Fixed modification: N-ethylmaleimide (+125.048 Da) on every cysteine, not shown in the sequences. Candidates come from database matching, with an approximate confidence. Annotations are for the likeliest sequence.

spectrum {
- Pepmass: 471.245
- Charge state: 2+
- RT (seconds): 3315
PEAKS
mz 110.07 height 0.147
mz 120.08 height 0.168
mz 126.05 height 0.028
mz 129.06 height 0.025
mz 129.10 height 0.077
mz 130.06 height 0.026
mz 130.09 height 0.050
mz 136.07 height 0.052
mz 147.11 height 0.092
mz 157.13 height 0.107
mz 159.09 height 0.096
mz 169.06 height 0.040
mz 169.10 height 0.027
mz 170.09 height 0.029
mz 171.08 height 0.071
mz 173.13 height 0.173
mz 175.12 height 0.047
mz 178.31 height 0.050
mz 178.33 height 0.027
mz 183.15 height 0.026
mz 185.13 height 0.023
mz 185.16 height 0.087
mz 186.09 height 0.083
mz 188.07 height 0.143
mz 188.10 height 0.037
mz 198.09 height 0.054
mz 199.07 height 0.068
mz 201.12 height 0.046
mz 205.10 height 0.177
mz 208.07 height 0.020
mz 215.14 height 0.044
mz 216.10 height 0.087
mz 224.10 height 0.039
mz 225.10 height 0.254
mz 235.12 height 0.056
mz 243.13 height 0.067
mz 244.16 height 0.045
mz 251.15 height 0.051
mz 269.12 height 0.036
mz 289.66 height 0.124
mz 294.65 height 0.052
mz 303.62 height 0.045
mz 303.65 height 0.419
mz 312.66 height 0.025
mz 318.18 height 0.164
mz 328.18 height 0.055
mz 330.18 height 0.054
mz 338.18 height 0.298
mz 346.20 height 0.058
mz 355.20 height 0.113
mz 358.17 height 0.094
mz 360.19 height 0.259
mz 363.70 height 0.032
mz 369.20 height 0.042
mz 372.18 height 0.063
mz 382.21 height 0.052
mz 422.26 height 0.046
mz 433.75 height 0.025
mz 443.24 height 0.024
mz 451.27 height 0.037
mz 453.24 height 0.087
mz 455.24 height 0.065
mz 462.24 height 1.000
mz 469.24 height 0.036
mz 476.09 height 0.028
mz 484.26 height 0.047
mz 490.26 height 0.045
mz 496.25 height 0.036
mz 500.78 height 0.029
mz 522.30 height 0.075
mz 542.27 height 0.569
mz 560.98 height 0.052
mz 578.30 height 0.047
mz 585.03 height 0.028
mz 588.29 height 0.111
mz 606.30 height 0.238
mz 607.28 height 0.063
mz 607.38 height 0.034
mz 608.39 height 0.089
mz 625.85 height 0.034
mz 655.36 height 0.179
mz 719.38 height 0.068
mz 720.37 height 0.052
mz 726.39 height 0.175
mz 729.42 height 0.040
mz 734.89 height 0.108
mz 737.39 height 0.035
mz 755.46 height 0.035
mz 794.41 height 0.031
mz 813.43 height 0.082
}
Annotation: {"y1+": 205.10, "y2+": 318.18, "y3+": 455.24, "y4+": 542.27, "y5+": 655.36, "y5++": 328.18, "y6+": 726.39, "y6++": 363.70, "y7+": 813.43, "b2+": 216.10, "b6++": 312.66, "b7+": 737.39, "b7++": 369.20, "b2-H2O+": 198.09, "b2-NH3+": 199.07, "b3-H2O+": 269.12, "b4-H2O+": 382.21, "b5-H2O+": 469.24, "b6-H2O+": 606.30, "b6-NH3+": 607.28, "b6-H2O++": 303.65, "b7-H2O+": 719.38, "b7-NH3+": 720.37, "b7-H2O++": 360.19, "a2+": 188.10, "precursor-H2O++": 462.24, "AI-CO internal": 157.13, "IS-CO internal": 173.13, "AI internal": 185.13, "IS internal": 201.12, "SH internal": 225.10, "HL internal": 251.15, "ISH internal": 338.18, "Imm-H": 110.07, "Imm-W": 159.09}
ID: QSAISHLW
Match probability: 99%
Elemental formula: C43H64N12O12 | Intensity explained: 63% | Cleavages seen: 7 of 7 | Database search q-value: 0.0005 | Peptide ends: one end was not made by the enzyme | Order not shown by the fragments: none

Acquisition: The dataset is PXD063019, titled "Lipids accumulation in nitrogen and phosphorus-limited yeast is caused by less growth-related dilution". Species in the dataset: Yarrowia lipolytica and Rhodotorula toruloides. The sample: strain: IFO0880; material: cells; method: label-free data-dependent acquisition, Orbitrap Fusion Lumos. Enzyme: trypsin. The method of fragmentation was HCD.